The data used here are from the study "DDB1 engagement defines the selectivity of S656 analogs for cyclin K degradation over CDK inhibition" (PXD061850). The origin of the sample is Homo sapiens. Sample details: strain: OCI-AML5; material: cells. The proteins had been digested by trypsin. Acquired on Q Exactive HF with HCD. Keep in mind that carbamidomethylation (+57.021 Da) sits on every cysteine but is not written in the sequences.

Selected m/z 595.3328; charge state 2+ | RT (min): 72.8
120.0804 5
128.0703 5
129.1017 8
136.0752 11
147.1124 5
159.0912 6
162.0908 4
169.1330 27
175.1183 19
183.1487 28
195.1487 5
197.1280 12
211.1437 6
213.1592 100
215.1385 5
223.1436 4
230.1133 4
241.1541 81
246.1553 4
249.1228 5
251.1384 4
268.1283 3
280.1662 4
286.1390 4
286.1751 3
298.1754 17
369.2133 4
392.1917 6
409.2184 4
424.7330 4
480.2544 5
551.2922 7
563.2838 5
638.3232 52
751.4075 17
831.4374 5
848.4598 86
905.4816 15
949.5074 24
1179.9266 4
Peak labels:
m/z 128.0703: b1
m/z 136.0752: immonium Y
m/z 175.1183: y1
m/z 183.1487: internal PI-CO
m/z 197.1280: internal LT-H2O
m/z 211.1437: internal PI
m/z 213.1592: a2
m/z 215.1385: internal LT
m/z 223.1436: b2-H2O
m/z 230.1133: internal SAA
m/z 241.1541: b2
m/z 246.1553: y2
m/z 280.1662: internal PIS-H2O
m/z 298.1754: internal PIS
m/z 369.2133: internal PISA
m/z 392.1917: y3-NH3
m/z 409.2184: y3
m/z 424.7330: y8^2
m/z 480.2544: y4
m/z 551.2922: y5
m/z 638.3232: y6
m/z 751.4075: y7
m/z 831.4374: y8-NH3
m/z 848.4598: y8
m/z 949.5074: y9
Proposed sequence: [Delta:H(2)C(2)]-TLTPISAAYAR
How sure: fairly confident
Monoisotopic mass: 1188.6503 Da
Precursor mass error: +0.7 ppm
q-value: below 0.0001
Taxon: Homo sapiens
Order not shown by the fragments: none